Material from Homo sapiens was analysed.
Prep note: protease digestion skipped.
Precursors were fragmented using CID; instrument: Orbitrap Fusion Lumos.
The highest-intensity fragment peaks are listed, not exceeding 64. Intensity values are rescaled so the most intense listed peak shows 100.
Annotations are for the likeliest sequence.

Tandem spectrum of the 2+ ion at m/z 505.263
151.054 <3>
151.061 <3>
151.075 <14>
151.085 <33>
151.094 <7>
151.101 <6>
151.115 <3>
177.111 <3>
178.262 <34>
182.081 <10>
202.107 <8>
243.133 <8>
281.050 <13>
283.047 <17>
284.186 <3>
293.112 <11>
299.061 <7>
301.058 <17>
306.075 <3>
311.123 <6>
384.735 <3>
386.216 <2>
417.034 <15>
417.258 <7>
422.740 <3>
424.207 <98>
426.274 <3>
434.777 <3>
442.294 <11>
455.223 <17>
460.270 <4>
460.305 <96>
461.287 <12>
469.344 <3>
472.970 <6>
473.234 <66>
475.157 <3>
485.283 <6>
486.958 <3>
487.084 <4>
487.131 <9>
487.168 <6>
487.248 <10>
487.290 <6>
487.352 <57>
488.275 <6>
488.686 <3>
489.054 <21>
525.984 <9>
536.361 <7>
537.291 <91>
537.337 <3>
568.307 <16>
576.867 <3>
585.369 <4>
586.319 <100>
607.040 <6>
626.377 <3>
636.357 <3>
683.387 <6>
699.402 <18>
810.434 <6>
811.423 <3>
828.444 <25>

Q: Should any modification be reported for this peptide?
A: No modification to report.

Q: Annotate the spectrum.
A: y1 +Y 182.081 | y2 +E 311.123 | y3 +L 424.207 | y4 +I 537.291 | y5 +V 636.357 | b5 473.234 | b6 +I 586.319 | b7 +L 699.402 | b8 +E 828.444 | y2-H2O 293.112 | b5-H2O 455.223 | b6-H2O 568.307 | b8-H2O 810.434 | b8-NH3 811.423 | int. LE 243.133

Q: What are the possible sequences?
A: GTNTVILEY
Posterior probability: 0.99
Other contenders: none close

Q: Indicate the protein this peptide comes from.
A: Small membrane A-kinase anchor protein (C2orf88, Q9BSF0), residues 53 to 61.

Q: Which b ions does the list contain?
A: b5, b6, b7 and b8.

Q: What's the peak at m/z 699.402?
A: You are looking at b7 at m/z 699.402, which corresponds to the first 7 residues (GTNTVIL), charge 1+.